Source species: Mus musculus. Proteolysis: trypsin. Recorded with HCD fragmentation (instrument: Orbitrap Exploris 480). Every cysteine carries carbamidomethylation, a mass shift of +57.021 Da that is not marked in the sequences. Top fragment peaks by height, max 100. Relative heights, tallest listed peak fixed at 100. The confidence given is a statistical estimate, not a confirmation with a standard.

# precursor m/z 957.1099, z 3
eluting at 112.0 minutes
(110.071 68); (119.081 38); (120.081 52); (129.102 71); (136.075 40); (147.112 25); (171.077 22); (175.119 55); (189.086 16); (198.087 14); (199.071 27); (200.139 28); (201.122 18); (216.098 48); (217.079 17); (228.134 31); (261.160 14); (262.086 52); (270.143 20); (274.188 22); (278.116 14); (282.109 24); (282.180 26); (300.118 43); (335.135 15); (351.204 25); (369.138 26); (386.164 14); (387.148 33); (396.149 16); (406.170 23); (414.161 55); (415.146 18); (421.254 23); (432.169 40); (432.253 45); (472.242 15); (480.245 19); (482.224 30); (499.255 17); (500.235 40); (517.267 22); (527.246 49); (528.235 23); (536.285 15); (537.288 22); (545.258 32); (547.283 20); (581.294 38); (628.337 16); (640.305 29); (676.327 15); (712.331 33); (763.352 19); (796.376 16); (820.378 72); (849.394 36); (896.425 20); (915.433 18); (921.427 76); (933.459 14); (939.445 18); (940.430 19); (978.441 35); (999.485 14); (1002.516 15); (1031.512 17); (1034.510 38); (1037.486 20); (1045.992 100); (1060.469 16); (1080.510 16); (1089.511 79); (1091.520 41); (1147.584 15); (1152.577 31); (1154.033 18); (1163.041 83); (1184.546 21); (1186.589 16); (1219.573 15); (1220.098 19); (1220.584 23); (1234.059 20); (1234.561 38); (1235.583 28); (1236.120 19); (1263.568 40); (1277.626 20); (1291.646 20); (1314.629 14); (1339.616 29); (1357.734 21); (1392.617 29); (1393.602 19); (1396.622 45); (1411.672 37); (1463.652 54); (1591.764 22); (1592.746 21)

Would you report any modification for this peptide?
Negative.

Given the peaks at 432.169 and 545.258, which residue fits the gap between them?
gap=113.089; residue=leucine or isoleucine (L/I); residue mass=113.084

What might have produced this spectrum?
ESTNIFSPSDSLKAEGDIEHMTEGFK 0.99

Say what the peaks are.
110.071: immonium H | 120.081: immonium F | 129.102: y1-H2O | 147.112: y1 | 189.086: a2 | 198.087: int TN-H2O | 199.071: b2-H2O | 200.139: int KA | 201.122: int SL | 216.098: int TN | 217.079: b2 | 228.134: int NI | 261.160: int IF | 300.118: b3-H2O | 351.204: y3 | 414.161: b4-H2O | 415.146: b4-NH3 | 432.169: b4 | 480.245: y4 | 500.235: int PSDSL | 517.267: a5 | 527.246: b5-H2O | 528.235: b5-NH3 | 545.258: b5 | 581.294: y5 | 712.331: y6 | 796.376: y14^2 | 849.394: y7 | 896.425: y16^2 | 978.441: y8 | 1037.486: y19-NH3^2 | 1045.992: y19^2 | 1060.469: b10-H2O | 1080.510: y20-H2O^2 | 1089.511: y20^2 | 1091.520: y9 | 1154.033: y21-H2O^2 | 1163.041: y21^2 | 1219.573: y22^2 | 1263.568: y11 | 1392.617: y12 | 1463.652: y13 | 1591.764: y14

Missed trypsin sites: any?
The peptide has 1, after K13.